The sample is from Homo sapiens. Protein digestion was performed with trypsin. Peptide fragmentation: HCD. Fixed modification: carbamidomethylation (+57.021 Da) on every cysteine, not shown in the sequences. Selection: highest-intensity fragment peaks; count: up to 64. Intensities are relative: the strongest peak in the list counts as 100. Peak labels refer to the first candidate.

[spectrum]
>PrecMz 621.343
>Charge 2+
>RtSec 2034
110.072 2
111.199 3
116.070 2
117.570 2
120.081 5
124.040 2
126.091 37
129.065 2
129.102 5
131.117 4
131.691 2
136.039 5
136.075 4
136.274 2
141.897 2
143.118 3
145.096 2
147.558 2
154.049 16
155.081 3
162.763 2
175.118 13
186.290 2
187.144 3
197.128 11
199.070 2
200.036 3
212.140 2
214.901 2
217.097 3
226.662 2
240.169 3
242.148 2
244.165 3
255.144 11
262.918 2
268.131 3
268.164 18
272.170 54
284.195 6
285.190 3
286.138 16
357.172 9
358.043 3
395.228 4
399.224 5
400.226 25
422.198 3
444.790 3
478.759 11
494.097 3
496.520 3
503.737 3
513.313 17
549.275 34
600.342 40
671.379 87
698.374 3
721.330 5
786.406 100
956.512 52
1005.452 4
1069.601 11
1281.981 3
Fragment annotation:
m/z 175.118: y1
m/z 272.170: y2
m/z 400.226: y3
m/z 513.313: y4
m/z 600.342: y5
m/z 671.379: y6
m/z 786.406: y7
m/z 956.512: y8
m/z 478.759: y8++
m/z 1069.601: y9
m/z 255.144: y2-NH3
m/z 155.081: b2-H2O
m/z 268.164: b3-H2O
m/z 145.096: a2
m/z 242.148: internal LQ
m/z 284.195: internal IK[+42.0106]
m/z 286.138: internal K[+42.0106]D
m/z 357.172: internal K[+42.0106]DA
m/z 399.224: internal IK[+42.0106]D
m/z 126.091: immonium K(ac)-NH3
m/z 143.118: immonium K(ac)
Suggested sequence: ATIK[+42.0106]DASLQPR (secure)
PTMs: acetylation on K4
Calculated monoisotopic mass: 1240.6776 Da
Matched intensity: 75%
Cleavages seen: 9 of 10
Taxon: Homo sapiens
Measured neutral mass: 1240.671 Da
Stretches of unproven order: A1-T2